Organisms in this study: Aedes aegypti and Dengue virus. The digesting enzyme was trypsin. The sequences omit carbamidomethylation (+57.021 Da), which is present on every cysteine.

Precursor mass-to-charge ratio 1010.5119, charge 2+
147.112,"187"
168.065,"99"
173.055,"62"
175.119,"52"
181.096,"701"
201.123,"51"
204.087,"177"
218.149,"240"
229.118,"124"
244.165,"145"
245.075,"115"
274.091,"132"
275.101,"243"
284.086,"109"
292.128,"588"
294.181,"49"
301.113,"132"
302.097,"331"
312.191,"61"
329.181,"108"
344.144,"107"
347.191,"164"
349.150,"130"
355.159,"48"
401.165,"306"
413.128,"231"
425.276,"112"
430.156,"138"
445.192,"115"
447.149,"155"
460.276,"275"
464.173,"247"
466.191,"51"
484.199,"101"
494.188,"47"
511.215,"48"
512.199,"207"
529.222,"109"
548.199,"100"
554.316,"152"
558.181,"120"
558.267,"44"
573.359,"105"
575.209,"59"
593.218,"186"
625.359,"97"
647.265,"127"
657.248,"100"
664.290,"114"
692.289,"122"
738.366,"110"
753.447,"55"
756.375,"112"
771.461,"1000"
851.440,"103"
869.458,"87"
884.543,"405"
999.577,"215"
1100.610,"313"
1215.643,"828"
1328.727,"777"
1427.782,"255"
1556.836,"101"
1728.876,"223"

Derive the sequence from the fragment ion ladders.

Converting the precursor at m/z 1010.5119 (2+) to neutral mass gives 2019.009 Da.

Reading the y ions from the C-terminus, with water plus a proton (19.018) as the start:
y1 147.112: +128.094 = K
y2 218.149: +71.037 = A
y3 347.191: +129.042 = E
y4 460.276: +113.085 = L/I
y5 573.359: +113.083 = L/I
y7 771.461: +198.102 = tentatively P + T, order unknown
y8 884.543: +113.082 = L/I
y9 999.577: +115.034 = D
y10 1100.610: +101.033 = T
y11 1215.643: +115.033 = D
y12 1328.727: +113.084 = L/I
y13 1427.782: +99.055 = V
y14 1556.836: +129.054 = E
y16 1728.876: +172.040 = tentatively D + G, order unknown
Between the last y ion and the whole peptide (MH+): 291.14 = tentatively K + Y, or Q + Y, order unknown

With a proton (1.007) as the starting point, the b ladder from the N-terminus reads:
b2 292.128: +291.121 = tentatively Q + Y, order unknown
b3 349.150: +57.022 = G
b4 464.173: +115.023 = D
b5 593.218: +129.045 = E
b6 692.289: +99.071 = V

Putting the steps together: {291.121}GDEVLDTDL{198.102}LLEAK. This is not a full sequence. I and L are not distinguished.

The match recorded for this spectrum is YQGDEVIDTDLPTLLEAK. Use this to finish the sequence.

- YQ: calculated 291.122, observed 291.121
- PT: calculated 198.100, observed 198.102
Its calculated mass is 2019.005 Da, and the precursor gives 2019.009.

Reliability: 99%
What each peak is: y1 at 147.112, int. GD at 173.055, y2-NH3 at 201.123, y2 at 218.149, int. EV at 229.118, int. DE at 245.075, b2-NH3 at 275.101, int. GDE-H2O at 284.086, b2 at 292.128, int. LPT-H2O at 294.181, int. QGD at 301.113, int. GDE at 302.097, int. LPT at 312.191, y3-H2O at 329.181, int. DEV at 344.144, y3 at 347.191, b3 at 349.150, int. GDEV at 401.165, int. LPTL at 425.276, int. QGDE at 430.156, int. IDTD at 445.192, b4-NH3 at 447.149, y4 at 460.276, b4 at 464.173, int. PTLLE at 554.316, y5 at 573.359, b5-H2O at 575.209, b5 at 593.218, a6 at 664.290, b6 at 692.289, y7-H2O at 753.447, y7 at 771.461, y8 at 884.543, y9 at 999.577, y10 at 1100.610, y11 at 1215.643, y12 at 1328.727, y13 at 1427.782, y14 at 1556.836, y16 at 1728.876